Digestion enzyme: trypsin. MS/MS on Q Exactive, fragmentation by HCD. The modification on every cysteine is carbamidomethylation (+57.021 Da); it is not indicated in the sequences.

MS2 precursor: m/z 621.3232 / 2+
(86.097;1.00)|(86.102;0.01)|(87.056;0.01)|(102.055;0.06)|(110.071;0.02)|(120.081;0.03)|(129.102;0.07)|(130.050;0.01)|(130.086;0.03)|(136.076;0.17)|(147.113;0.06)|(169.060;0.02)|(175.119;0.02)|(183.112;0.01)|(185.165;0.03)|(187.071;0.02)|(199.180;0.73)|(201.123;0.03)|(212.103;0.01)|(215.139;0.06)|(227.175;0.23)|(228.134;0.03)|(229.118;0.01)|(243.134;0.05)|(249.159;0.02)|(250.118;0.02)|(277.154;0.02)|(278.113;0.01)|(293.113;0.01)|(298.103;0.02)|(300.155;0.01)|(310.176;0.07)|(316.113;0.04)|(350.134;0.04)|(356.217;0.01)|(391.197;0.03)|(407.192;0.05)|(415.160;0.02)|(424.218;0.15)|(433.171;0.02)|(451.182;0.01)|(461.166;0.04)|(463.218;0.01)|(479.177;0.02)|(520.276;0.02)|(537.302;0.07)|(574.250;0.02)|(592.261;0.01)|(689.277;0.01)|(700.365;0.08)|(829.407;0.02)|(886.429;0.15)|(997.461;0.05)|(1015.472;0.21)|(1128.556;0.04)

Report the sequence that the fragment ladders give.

The precursor has m/z 621.3232 and charge 2+, which gives a neutral mass of 1240.632 Da.

y series, read from the C-terminus, beginning at water plus a proton (19.018):
y1 147.113: +128.095 = K
y2 310.176: +163.063 = Y
y3 424.218: +114.042 = N
y4 537.302: +113.084 = L/I
y5 700.365: +163.063 = Y
y6 829.407: +129.042 = E
y7 886.429: +57.022 = G
y8 1015.472: +129.043 = E
y9 1128.556: +113.084 = L/I
Intact peptide (MH+) less the final y ion: 113.08 = L/I

The b series goes from the N-terminus, and its starting value is a proton (1.007):
b2 227.175: +226.168 = a mass that would fit L/I + L/I
b3 356.217: +129.042 = E

LLEGEYLNYK is the matched peptide, and its calculated mass is 1240.634 Da. The masses do not tell L from I, so that choice is not read from the ladders.

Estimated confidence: firm
Fragment assignments:
86.097  L/I immonium
199.180  a(2)
227.175  b(2)
1015.472  y(8)
136.076  Y immonium
886.429  y(7)
424.218  y(3)
700.365  y(5)
537.302  y(4)
310.176  y(2)
129.102  y(1)-H2O
102.055  E immonium
215.139  int(LE-CO)
147.113  y(1)
997.461  y(8)-H2O
243.134  int(LE)
407.192  y(3)-NH3
350.134  int(GEY)
316.113  int(EGE)
1128.556  y(9)
130.086  y(1)-NH3
391.197  int(YLN)
228.134  int(LN)
249.159  int(YL-CO)
298.103  int(EGE-H2O)
250.118  int(NY-CO)
277.154  int(YL)
187.071  int(EG)
520.276  y(4)-NH3
169.060  int(EG-H2O)
829.407  y(6)
479.177  int(EGEY)
463.218  int(GEYL)
300.155  int(LEG)
293.113  int(EY)
278.113  int(NY)
356.217  b(3)
87.056  N immonium